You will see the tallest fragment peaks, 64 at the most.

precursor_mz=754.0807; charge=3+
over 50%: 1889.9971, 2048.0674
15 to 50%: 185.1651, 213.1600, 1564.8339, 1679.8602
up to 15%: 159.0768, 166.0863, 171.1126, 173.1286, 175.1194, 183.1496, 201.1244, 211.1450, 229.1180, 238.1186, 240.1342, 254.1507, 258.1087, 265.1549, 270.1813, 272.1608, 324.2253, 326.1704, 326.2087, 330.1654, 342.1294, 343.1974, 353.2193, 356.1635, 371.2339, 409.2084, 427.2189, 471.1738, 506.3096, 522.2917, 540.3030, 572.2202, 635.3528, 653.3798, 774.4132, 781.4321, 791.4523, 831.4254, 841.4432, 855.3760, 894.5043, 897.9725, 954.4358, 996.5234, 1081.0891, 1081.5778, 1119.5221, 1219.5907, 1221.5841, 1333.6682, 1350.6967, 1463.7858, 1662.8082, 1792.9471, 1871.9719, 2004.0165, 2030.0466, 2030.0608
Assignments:
- 175.1194: y1 +R
- 506.3096: y4 +LFA
- 635.3528: y5 +E
- 791.4523: y6 +R
- 1350.6967: y11
- 1463.7858: y12 +I
- 1564.8339: y13 +T
- 1679.8602: y14 +D
- 1792.9471: y15 +I
- 1889.9971: y16 +P
- 2048.0674: y18 +GT
- 1081.0891: y19(2+) +L
- 213.1600: b2 +VL
- 270.1813: b3 +G
- 1333.6682: y11-NH3
- 831.4254: y14-H2O(2+)
- 1871.9719: y16-H2O
- 2030.0608: y18-H2O
- 353.2193: b4-H2O
- 185.1651: a2
- 159.0768: GT internal
- 171.1126: LG internal
- 183.1496: PI-CO internal
- 201.1244: ID-CO internal
- 211.1450: PI internal
- 229.1180: ID internal
- 254.1507: LGT-H2O internal
- 272.1608: LGT internal
- 326.1704: PID internal
- 330.1654: IDT internal
- 427.2189: TPID internal
- 540.3030: PIDTI internal
Best hit: VLGTPIDTIITTEDRELFAR
P(correct): 99%
Other candidates: n/a
PTMs: none; Chemical formula: C100H166N26O33; Precursor mass error: +4.1 ppm; Share of listed intensity explained: 83%; Cleavages seen: 13 of 19

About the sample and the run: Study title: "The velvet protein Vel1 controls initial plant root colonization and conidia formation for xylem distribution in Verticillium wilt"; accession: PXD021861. The sample was taken from Verticillium dahliae JR2. Conditions of this sample: strain: JR2; material: mycelium; medium: potato dextrose medium; time: 72 h growth; extract: GFP-Trap affinity pull-down. The protease here was trypsin. The measurements were made on Q Exactive HF. Fragments with a clear isotope pattern were recalculated as singly charged ions.